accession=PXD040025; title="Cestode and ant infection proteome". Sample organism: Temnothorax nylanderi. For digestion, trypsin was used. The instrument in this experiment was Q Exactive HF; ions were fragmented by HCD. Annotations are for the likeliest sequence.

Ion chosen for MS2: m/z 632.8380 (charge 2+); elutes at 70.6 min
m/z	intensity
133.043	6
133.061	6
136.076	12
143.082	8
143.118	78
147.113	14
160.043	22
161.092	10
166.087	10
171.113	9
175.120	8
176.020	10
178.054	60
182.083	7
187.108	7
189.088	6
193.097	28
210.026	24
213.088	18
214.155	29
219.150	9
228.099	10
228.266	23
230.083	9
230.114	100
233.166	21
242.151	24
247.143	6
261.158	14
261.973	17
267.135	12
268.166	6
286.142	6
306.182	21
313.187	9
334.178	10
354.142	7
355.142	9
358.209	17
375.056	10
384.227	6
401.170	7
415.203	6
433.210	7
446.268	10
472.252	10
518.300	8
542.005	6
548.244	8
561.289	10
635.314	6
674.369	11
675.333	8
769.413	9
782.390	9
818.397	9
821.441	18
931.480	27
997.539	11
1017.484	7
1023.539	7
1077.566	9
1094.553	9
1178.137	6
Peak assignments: {"y1 +K": 147.113, "y2 +N": 261.158, "y3 +P": 358.209, "y4 +N": 472.252, "y5 +Y": 635.314, "y6 +F": 782.390, "y9 +AAV": 1023.539, "y10 +A": 1094.553, "b1 +[Carbamidomethyl]-L": 171.113, "b2 +A": 242.151, "b3 +A": 313.187, "b4 +A": 384.227, "a1": 143.118, "a2": 214.155, "immonium Y": 136.076}
Suggested sequence: [Carbamidomethyl]-LAAAVFYNPNK, 85%
Mods: carbamidomethylation on the N-terminus | Monoisotopic mass: 1263.6612 Da | Precursor mass error: +0.2 ppm | Order not fixed by the main ion series: none